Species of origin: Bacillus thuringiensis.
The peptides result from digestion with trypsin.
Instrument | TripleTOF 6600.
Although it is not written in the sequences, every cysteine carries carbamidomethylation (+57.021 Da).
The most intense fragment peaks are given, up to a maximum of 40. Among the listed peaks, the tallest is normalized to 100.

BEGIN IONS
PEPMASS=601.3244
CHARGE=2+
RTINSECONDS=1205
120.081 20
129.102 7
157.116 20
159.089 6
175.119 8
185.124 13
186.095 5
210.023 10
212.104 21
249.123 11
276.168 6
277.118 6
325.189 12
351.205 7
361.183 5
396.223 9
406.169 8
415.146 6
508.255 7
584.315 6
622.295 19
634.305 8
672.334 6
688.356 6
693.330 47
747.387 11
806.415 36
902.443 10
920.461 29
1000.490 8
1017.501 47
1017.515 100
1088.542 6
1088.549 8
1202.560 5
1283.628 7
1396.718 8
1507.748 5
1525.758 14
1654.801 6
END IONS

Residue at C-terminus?
R, that is, arginine.

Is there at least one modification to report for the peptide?
No modification to report.

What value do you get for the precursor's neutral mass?
Multiplying (m/z − 1.00728) by 2 gives a neutral mass of 1200.634 Da.

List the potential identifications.
IAPNLANFADR 0.90

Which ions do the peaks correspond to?
y9 1017.515, y6 693.330, y7 806.415, y8 920.461, PN internal 212.104, imm F 120.081, y5 622.295, PNL internal 325.189, y8-H2O 902.443, b4 396.223, y10 1088.549, y9-NH3 1000.490, y1 175.119, y4 508.255, y3 361.183